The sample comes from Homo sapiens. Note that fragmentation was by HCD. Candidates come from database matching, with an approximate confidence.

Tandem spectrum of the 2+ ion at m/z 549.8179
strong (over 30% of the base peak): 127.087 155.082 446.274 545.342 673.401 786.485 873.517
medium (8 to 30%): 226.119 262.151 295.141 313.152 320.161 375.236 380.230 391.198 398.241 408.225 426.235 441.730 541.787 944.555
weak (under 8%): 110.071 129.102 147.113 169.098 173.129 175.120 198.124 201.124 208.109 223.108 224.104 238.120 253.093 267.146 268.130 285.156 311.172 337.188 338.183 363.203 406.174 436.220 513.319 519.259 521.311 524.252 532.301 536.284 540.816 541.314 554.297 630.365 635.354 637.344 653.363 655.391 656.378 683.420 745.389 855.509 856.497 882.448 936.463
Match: GPASIQVALSR - almost certain
Chemical formula: C47H83N15O15
Mass error: +1.8 ppm
Bonds covered: 10 of 10
Measured neutral mass: 1097.621 Da
Stretches of unproven order: none
Peak identities: {"127.087": "a2", "155.082": "b2", "169.098": "PA internal", "173.129": "SI-CO internal", "175.120": "y1", "198.124": "a3", "201.124": "SI internal", "208.109": "b3-H2O", "226.119": "b3", "262.151": "y2", "285.156": "a4", "295.141": "b4-H2O", "313.152": "b4", "375.236": "y3", "398.241": "a5", "408.225": "b5-H2O", "426.235": "b5", "446.274": "y4", "521.311": "y10^2", "536.284": "b6-H2O", "540.816": "prec-H2O^2", "541.314": "prec-H2O^2 iso1", "545.342": "y5", "554.297": "b6", "635.354": "b7-H2O", "653.363": "b7", "655.391": "y6-H2O", "656.378": "y6-NH3", "673.401": "y6", "786.485": "y7", "855.509": "y8-H2O", "856.497": "y8-NH3", "873.517": "y8", "944.555": "y9"}